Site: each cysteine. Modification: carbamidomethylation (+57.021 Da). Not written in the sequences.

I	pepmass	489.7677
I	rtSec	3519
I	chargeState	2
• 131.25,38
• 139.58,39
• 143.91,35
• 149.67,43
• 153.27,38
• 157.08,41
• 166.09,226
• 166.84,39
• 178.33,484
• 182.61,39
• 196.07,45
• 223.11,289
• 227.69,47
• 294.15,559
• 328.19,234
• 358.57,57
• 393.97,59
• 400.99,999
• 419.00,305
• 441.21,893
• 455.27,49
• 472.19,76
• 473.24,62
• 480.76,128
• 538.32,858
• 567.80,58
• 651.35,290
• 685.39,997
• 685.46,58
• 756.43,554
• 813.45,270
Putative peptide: VLDPLFAGF
Match confidence: firm, 99%
Mods: none; Formula: C49H71N9O12; Calculated monoisotopic mass: 977.5222 Da; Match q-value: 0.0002; Organism: Staphylococcus aureus
Explained peaks: 685.39 b_6, 441.21 y_4, 538.32 b_5, 294.15 y_3, 756.43 b_7, 651.35 y_6, 223.11 y_2, 813.45 b_8, 328.19 b_3, 166.09 y_1, 480.76 parent-H2O++, 473.24 internal-DPLF

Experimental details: Sample source (organism): Staphylococcus aureus. Live cells labelled with biotinylated probes (2 µM) or DMSO, lysed in RIPA, streptavidin enrichment, on-bead trypsin digestion, C18 cleanup; nanoLC C18 60 min gradient, Orbitrap Exploris 480 DDA Top20; Proteome Discoverer 2.5. The sample: strain: USA300 JE2; material: cells; medium: tryptic soy agar with 100 mM MgCl2; time: 24 h growth; extract: streptavidin enrichment of probe-labelled proteins. Digest: trypsin. The method of fragmentation was CID.